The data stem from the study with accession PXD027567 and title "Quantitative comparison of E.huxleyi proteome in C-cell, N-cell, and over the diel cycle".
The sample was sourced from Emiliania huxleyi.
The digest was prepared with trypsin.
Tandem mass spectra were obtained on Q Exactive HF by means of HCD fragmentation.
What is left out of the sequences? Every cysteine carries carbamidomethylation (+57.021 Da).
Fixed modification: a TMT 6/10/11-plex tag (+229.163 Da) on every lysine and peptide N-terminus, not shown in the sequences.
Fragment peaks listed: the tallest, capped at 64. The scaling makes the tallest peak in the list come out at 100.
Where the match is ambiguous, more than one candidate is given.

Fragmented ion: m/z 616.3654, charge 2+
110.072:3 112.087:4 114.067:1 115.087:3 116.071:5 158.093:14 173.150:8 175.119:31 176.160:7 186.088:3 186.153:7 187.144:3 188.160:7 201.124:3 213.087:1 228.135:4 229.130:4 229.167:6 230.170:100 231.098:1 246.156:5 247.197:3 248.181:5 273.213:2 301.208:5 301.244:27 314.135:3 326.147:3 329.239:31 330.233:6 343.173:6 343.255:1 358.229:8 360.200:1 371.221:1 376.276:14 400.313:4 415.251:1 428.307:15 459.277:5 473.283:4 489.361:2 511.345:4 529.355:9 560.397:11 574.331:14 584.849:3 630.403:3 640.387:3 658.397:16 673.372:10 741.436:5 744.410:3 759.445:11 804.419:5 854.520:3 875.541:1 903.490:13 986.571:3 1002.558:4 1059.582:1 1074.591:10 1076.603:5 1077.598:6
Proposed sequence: VVTETLNAR
Chance of being right: 0.99
Chemical formula: C50[13C]4H95N14[15N]O17
Calculated mass: 1230.7135 Da
Share of listed intensity explained: 68%
Bonds covered: 8 of 8
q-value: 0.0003
Order taken from the database: none
Interpreted peaks:
110.072 3 unassigned
112.087 4 R-NH3 immonium
114.067 1 unassigned
115.087 3 unassigned
116.071 5 unassigned
158.093 14 y1-NH3
173.150 8 unassigned
175.119 31 y1
176.160 7 unassigned
186.088 3 int NA
186.153 7 unassigned
187.144 3 unassigned
188.160 7 unassigned
201.124 3 int VT
213.087 1 int TE-H2O
228.135 4 int LN
229.130 4 y2-NH3
229.167 6 unassigned
230.170 100 cleaved tag
231.098 1 int TE
246.156 5 y2
247.197 3 unassigned
248.181 5 unassigned
273.213 2 unassigned
301.208 5 unassigned
301.244 27 a1
314.135 3 unassigned
326.147 3 unassigned
329.239 31 b1
330.233 6 unassigned
343.173 6 y3-NH3
343.255 1 unassigned
358.229 8 unassigned
360.200 1 y3
371.221 1 unassigned
376.276 14 unassigned
400.313 4 a2
415.251 1 unassigned
428.307 15 b2
459.277 5 unassigned
473.283 4 y4
489.361 2 unassigned
511.345 4 b3-H2O
529.355 9 b3
560.397 11 unassigned
574.331 14 y5
584.849 3 unassigned
630.403 3 a4
640.387 3 b4-H2O
658.397 16 b4
673.372 10 unassigned
741.436 5 b5-H2O
744.410 3 unassigned
759.445 11 b5
804.419 5 y7
854.520 3 b6-H2O
875.541 1 unassigned
903.490 13 y8
986.571 3 b7
1002.558 4 unassigned
1059.582 1 unassigned
1074.591 10 unassigned
1076.603 5 unassigned
1077.598 6 unassigned